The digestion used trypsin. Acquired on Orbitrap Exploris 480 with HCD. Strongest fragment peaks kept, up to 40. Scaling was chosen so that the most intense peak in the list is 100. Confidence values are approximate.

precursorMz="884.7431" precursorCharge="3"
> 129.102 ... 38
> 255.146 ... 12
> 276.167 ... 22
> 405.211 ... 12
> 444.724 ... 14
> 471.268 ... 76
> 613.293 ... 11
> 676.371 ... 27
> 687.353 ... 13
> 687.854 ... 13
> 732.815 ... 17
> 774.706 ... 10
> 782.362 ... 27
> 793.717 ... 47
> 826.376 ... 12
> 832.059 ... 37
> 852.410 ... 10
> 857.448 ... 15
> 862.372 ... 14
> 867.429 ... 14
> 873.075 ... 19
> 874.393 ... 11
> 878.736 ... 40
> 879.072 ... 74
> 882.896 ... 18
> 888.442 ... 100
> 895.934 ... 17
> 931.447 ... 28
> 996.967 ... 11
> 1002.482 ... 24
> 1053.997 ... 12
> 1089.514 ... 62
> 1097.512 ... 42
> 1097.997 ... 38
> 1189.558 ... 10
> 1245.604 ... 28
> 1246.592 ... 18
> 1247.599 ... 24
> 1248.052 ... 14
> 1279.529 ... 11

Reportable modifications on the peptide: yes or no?
Yes, the peptide carries deamidation on N3.

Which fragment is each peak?
y2 (276.167), y3 (405.211), y8^2+ (444.724), y6 (676.371), y13^2+ (687.353), y13^2+ isotope (687.854), b15^2+ (732.815), b16^2+ (782.362), y23^3+ (793.717), y24^3+ (832.059), y16^2+ (852.410), b9 (862.372), b18-NH3^2+ (874.393), p-H2O^3+ (878.736), p-NH3^3+ (879.072), b18^2+ (882.896), y8 (888.442), y17^2+ (895.934), y18^2+ (931.447), y19^2+ (996.967), y9 (1002.482), y20^2+ (1053.997), y10 (1089.514), y21^2+ (1097.512), y12 (1245.604), y24^2+ (1247.599), b13 (1279.529)

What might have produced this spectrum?
GTN[+0.9840]GKSNMASSQDKGVSNPDTAVETR (85%); alternatively GTNGKSN[+0.9840]MASSQDKGVSNPDTAVETR (5%)
These differ only in where the modification sits.